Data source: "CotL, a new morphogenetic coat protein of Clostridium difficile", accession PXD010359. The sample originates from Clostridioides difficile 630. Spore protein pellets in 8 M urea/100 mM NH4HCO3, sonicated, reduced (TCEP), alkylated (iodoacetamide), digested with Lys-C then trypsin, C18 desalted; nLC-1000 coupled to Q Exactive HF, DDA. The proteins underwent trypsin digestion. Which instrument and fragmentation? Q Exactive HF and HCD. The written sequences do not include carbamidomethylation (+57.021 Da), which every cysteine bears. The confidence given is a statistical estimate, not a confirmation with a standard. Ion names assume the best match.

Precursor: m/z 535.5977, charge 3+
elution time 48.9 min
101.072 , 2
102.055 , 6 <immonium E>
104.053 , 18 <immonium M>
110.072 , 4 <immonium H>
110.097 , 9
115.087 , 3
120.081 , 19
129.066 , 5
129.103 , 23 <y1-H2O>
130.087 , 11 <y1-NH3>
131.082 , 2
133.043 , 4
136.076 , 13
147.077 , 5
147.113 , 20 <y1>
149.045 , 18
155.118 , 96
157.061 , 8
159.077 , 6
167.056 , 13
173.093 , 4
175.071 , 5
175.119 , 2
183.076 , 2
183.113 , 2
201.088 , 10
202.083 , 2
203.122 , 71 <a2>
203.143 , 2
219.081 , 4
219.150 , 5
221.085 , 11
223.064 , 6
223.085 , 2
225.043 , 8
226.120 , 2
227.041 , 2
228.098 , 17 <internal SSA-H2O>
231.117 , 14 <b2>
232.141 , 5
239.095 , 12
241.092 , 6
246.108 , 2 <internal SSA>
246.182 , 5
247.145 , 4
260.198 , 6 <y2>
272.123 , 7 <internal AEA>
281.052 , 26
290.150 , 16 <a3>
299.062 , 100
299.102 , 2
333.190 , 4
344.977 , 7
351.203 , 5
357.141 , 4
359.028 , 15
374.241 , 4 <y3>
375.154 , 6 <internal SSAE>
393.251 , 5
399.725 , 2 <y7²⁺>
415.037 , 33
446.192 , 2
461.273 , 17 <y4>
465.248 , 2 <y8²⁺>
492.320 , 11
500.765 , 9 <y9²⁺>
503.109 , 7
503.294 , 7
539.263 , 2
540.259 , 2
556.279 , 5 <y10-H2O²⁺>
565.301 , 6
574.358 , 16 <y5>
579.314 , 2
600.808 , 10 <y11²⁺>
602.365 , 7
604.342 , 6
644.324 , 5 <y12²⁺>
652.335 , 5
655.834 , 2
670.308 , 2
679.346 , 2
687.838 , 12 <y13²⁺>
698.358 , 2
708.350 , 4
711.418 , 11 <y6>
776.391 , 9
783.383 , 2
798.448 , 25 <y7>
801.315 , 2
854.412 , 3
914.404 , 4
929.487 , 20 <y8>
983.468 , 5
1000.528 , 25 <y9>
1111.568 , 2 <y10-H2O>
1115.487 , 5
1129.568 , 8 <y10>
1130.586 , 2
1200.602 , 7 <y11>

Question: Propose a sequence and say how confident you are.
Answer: VMSSAEAMSHLSNIK
ID confidence: 99%
Alternatives: -